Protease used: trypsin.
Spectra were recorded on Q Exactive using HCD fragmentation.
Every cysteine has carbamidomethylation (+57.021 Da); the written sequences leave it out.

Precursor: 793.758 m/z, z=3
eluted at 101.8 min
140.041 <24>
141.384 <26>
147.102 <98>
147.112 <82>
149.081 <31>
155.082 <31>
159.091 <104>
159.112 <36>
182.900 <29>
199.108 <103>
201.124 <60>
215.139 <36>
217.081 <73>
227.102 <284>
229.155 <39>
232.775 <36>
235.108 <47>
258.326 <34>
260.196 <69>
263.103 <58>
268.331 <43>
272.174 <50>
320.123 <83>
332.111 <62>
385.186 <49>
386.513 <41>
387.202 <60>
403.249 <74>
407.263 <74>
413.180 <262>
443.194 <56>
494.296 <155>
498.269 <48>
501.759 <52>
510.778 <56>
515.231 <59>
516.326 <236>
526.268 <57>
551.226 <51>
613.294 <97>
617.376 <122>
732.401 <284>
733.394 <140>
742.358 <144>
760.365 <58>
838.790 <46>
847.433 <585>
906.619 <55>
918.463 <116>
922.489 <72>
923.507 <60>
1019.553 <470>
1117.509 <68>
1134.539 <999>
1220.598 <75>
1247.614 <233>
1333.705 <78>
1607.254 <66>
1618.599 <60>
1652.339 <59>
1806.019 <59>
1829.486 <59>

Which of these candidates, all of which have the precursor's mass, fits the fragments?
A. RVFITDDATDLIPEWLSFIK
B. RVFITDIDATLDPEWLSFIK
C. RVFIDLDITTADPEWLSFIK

A, that is, RVFITDDATDLIPEWLSFIK.

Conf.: 0.99
Labelled peaks: 1134.539 -> b10 | 847.433 -> b7 | 1019.553 -> y8 | 227.102 -> int. PE | 732.401 -> b6 | 413.180 -> int. PEW | 516.326 -> b4 | 1247.614 -> b11 | 494.296 -> y4 | 617.376 -> b5 | 918.463 -> b8 | 159.091 -> imm(W) | 199.108 -> int. PE-CO | 613.294 -> int. PEWLS | 147.112 -> y1 | 407.263 -> y3 | 403.249 -> b3 | 217.081 -> int. TD | 922.489 -> y7 | 260.196 -> y2 | 1117.509 -> b10-NH3 | 201.124 -> int. LS | 387.202 -> int. WLS | 760.365 -> int. PEWLSF | 526.268 -> int. IPEW | 501.759 -> y8-NH3²⁺ | 235.108 -> int. SF | 215.139 -> int. IT